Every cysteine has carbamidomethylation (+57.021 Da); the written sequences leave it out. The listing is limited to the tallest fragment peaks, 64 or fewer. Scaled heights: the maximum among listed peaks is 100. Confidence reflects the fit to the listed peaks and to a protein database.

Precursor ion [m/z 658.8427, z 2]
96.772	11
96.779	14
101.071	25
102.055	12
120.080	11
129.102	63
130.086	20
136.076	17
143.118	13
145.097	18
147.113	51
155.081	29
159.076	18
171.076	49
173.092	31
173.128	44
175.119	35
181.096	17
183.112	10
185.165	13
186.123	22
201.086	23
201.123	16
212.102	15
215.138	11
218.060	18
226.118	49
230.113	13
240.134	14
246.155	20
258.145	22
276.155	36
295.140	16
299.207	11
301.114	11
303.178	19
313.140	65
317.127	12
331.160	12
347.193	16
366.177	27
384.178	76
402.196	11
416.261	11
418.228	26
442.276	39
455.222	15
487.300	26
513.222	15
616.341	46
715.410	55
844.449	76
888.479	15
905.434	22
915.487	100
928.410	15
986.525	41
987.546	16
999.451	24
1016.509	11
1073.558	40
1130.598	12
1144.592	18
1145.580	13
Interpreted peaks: y1 (175.119); y2 (303.178); y3 (416.261); y4 (487.300); y5 (616.341); y6 (715.410); y7 (844.449); y8 (915.487); y9 (986.525); y10 (1073.558); y11 (1144.592); b2 (173.092); b4 (331.160); b5 (402.196); b2-H2O (155.081); b3-H2O (226.118); b6-H2O (455.222); a2 (145.097); int ASA-H2O (212.102); int ASA (230.113); imm(Q) (101.071); imm(E) (102.055)
Candidate sequences:
  ATASAAEVEAIQR (confidence 99%)
Modified residues: none; Precursor error: -1.8 ppm; Bonds covered: 11 of 12; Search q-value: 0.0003; Precursor neutral mass: 1315.671 Da; Specificity: one end was not made by the enzyme

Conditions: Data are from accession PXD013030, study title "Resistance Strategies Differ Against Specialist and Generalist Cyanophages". Sample details: organism: Synechococcus; treatment: cyanophage infection. Proteins were cut into peptides with trypsin. The peptide ions were fragmented by HCD; the mass spectrometer was Q Exactive.